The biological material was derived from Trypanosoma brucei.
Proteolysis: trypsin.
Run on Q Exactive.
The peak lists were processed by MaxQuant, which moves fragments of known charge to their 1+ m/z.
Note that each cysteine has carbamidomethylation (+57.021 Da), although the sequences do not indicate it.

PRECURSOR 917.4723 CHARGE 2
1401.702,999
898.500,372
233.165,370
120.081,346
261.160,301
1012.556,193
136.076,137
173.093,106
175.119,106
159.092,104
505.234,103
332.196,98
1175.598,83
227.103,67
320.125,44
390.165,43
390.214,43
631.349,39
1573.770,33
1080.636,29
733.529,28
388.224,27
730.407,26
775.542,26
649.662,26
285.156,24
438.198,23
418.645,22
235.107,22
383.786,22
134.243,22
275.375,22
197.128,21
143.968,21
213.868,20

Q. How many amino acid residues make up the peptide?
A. It has 16 residues.

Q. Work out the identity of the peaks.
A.
  175.119 y1
  631.349 y5
  730.407 y6
  898.500 y8
  1012.556 y9
  1175.598 y10
  1401.702 y12
  1573.770 y14
  261.160 b2
  332.196 b3
  233.165 a2
  173.093 AT internal
  227.103 PE internal
  390.165 PEY internal
  120.081 F immonium
  136.076 Y immonium

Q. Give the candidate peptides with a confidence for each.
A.
1. FIATPEYNPAVEEVVR - 99%

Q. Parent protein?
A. IQ motif and ubiquitin-like domain-containing protein (Tb07.13M20.660, Q57Y89), residues 659 to 674.

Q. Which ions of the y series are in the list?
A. y1, y5, y6, y8, y9, y10, y12 and y14.

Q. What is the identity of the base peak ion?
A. Assignment for m/z 1401.702: y12, i.e. the last 12 residues (PEYNPAVEEVVR), charge 1+.

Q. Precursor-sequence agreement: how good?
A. From the calculated m/z, 917.4727, an error of -0.4 ppm follows.